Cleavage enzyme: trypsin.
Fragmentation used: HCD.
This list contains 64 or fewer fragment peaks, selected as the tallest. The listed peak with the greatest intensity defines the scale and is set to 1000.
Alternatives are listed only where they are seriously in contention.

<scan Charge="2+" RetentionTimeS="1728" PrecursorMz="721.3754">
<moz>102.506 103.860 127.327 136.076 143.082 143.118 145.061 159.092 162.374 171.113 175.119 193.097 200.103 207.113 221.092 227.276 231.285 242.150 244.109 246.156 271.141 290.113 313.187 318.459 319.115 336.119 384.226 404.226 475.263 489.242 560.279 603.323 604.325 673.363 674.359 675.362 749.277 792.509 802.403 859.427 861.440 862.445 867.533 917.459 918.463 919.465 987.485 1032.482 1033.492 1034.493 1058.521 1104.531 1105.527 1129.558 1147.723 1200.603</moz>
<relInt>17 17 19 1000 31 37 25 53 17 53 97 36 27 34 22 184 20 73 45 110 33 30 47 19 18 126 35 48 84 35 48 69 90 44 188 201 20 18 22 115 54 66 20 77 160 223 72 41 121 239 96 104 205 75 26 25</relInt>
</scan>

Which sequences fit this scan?
- GIAAAAQGELAGADAR (confidence 0.99)

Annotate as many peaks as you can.
859.427,y(9)
246.156,y(2)
175.119,y(1)
1058.521,y(11)
1129.558,y(12)
242.150,b(3)
987.485,y(10)
171.113,b(2)
560.279,y(6)
313.187,b(4)
673.363,y(7)
143.118,a(2)
489.242,y(5)
384.226,b(5)
271.141,internal AAQ
200.103,internal AGA
1200.603,y(13)
802.403,y(8)
Probable co-eluting peptide: DGYADGWAQAGTAR (2+, m/z 719.82): b(3) 336.119, y(4) 404.226, y(5) 475.263, y(6) 603.323, y(7) 674.359, y(9) 917.459, y(10) 1032.482